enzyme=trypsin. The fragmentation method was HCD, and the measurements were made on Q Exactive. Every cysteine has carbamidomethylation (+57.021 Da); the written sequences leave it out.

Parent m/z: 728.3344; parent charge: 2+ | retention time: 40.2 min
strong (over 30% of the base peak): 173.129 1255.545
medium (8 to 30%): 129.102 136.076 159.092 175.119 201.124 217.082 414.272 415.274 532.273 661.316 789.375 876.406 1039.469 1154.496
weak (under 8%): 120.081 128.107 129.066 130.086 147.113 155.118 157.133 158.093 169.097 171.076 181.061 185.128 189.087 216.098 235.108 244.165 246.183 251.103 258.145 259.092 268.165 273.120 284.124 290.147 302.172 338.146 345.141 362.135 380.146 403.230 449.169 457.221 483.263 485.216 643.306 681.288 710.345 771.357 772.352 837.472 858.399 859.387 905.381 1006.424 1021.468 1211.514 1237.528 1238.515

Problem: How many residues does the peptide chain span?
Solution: Number of residues: 12.

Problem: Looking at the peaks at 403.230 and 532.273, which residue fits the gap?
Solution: The gap comes to 129.043. The residue that fits is glutamate (E), residue mass 129.043.

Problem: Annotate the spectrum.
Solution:
- y1, 175.119
- y2, 290.147
- y3, 403.230
- y4, 532.273
- y5, 661.316
- y6, 789.375
- y7, 876.406
- y8, 1039.469
- y9, 1154.496
- y10, 1255.545
- b2, 201.124
- b3, 302.172
- y1-NH3, 158.093
- y2-NH3, 273.120
- y5-H2O, 643.306
- y6-H2O, 771.357
- y6-NH3, 772.352
- y7-H2O, 858.399
- y7-NH3, 859.387
- y8-H2O, 1021.468
- y10-H2O, 1237.528
- y10-NH3, 1238.515
- a2, 173.129
- int. TD-CO, 189.087
- int. SQ, 216.098
- int. TD, 217.082
- int. YS, 251.103
- int. EE, 259.092
- int. SQE, 345.141
- int. TDY-H2O, 362.135
- int. TDY, 380.146
- imm. Y, 136.076

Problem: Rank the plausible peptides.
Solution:
1. TVTDYSQEEIDR 0.99

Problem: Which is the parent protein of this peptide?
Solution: Elongation factor G (TDE_0947, Q73P52), residues 46 to 57.

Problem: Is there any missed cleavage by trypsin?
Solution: Zero.

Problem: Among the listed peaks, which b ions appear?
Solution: b2 and b3.